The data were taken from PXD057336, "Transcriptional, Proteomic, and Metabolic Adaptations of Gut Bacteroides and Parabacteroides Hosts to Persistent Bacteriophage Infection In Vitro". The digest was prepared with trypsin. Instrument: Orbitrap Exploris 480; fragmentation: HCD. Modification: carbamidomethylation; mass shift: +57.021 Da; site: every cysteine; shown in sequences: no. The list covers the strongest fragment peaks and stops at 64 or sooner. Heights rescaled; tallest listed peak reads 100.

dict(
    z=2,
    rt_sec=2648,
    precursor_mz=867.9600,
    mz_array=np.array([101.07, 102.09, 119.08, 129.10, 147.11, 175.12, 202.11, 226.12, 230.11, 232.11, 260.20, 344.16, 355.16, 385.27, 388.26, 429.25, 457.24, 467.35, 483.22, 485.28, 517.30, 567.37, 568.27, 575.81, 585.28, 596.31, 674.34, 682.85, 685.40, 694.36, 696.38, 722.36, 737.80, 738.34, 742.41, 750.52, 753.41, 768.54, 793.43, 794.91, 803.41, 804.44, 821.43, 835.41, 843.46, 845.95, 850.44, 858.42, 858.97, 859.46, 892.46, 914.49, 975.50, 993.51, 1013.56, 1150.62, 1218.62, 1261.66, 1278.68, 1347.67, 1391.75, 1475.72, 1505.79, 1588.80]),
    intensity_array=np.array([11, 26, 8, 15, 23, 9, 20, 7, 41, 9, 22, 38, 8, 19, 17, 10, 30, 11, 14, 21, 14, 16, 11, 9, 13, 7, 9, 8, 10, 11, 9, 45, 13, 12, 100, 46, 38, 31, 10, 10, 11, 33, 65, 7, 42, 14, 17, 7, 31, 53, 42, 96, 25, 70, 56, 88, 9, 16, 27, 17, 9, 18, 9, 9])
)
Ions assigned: {"y1": 147.11, "y2": 260.20, "y3": 388.26, "y4": 517.30, "y6": 742.41, "y7": 843.46, "y8": 914.49, "y9": 1013.56, "y10": 1150.62, "y10 2+": 575.81, "y11": 1278.68, "y12": 1391.75, "y12 2+": 696.38, "y13": 1505.79, "y13 2+": 753.41, "b2": 230.11, "b3": 344.16, "b4": 457.24, "b6": 722.36, "b7": 821.43, "b8": 892.46, "b9": 993.51, "b11": 1218.62, "b12": 1347.67, "b12 2+": 674.34, "b13": 1475.72, "b14": 1588.80, "b14 2+": 794.91, "y1-H2O": 129.10, "y11-NH3": 1261.66, "b5-NH3": 568.27, "b7-H2O": 803.41, "b9-H2O": 975.50, "a4": 429.25, "a6": 694.36, "a7": 793.43, "internal PQ": 226.12, "internal PQE": 355.16, "internal PQEQ": 483.22, "imm Q": 101.07}
Peptide: TQNLQHVATPQEQLK (99%)
Modified residues: none
Chemical formula: C74H123N23O25
Matched intensity: 72%
Backbone bonds with an ion: 12 of 14
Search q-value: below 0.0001
Precursor neutral mass: 1733.905 Da
Residues whose order the peaks leave open: T1-Q2, P10-Q11